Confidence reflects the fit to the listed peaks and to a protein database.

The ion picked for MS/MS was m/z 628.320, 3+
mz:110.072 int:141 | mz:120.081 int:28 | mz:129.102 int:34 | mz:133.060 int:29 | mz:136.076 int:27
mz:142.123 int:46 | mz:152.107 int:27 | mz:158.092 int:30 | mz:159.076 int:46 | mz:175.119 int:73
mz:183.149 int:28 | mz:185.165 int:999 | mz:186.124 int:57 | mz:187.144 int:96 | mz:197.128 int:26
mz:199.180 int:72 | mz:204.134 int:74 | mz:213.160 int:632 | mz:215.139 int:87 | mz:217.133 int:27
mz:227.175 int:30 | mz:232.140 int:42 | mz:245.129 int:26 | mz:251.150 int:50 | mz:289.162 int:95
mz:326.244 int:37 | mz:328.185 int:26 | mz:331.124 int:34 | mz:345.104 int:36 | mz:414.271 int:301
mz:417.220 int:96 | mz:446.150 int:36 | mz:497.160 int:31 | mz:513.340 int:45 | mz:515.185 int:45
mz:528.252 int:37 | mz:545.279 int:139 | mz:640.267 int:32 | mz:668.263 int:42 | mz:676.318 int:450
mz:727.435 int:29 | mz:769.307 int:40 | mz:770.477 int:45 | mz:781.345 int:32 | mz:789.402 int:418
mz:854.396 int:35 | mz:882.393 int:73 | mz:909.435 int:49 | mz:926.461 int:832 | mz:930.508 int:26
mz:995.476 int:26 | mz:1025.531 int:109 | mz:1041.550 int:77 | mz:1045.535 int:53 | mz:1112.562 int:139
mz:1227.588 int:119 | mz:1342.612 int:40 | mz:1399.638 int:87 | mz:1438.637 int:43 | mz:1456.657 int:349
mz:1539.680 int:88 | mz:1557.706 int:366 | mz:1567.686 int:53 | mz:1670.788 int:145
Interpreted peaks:
| m/z | ion |
|---|---|
| 175.12 | y1 +R |
| 232.14 | y2 +G |
| 289.16 | y3 +G |
| 417.22 | y4 +Q |
| 545.28 | y5 +Q |
| 676.32 | y6 +M |
| 789.40 | y7 +L |
| 926.46 | y8 +H |
| 1025.53 | y9 +V |
| 1112.56 | y10 +S |
| 1227.59 | y11 +D |
| 1342.61 | y12 +D |
| 1399.64 | y13 +G |
| 1456.66 | y14 +G |
| 1557.71 | y15 +T |
| 1670.79 | y16 +L |
| 213.16 | b2 +VL |
| 326.24 | b3 +L |
| 158.09 | y1-NH3 |
| 528.25 | y5-NH3 |
| 909.44 | y8-NH3 |
| 1438.64 | y14-H2O |
| 185.17 | a2 |
| 159.08 | int(TG) |
| 187.14 | int(LT-CO) |
| 197.13 | int(LT-H2O) |
| 199.18 | int(LL-CO) |
| 215.14 | int(LT) |
| 227.18 | int(LL) |
| 251.15 | int(HL) |
| 331.12 | int(TGGD) |
| 345.10 | int(GGDD) |
| 110.07 | imm(H) |
Candidate peptides:
1. VLLTGGDDSVHLMQQGGR (99%)
Modified residues: none; Molecular formula: C78H131N25O27S; Calculated monoisotopic mass: 1881.9367 Da; Explained intensity: 79%; Bonds covered: 16 of 17; Order not fixed by the main ion series: V1-L2

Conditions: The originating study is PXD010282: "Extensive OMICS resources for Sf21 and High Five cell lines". Species in the dataset: Spodoptera frugiperda and Trichoplusia ni. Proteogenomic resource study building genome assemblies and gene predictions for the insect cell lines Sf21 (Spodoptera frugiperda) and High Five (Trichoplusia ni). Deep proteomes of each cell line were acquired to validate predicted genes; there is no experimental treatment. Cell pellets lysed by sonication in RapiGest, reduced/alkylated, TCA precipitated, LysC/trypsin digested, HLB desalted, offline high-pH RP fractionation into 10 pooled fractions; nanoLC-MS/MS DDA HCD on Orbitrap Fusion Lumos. Sample conditions: strain: Sf21; material: cells; extract: tryptic peptides, high pH reversed-phase prefractionated; method: MaxQuant Andromeda peak list, HCD FTMS. The protease used was trypsin. Note that fragments of known charge are reported as if singly charged.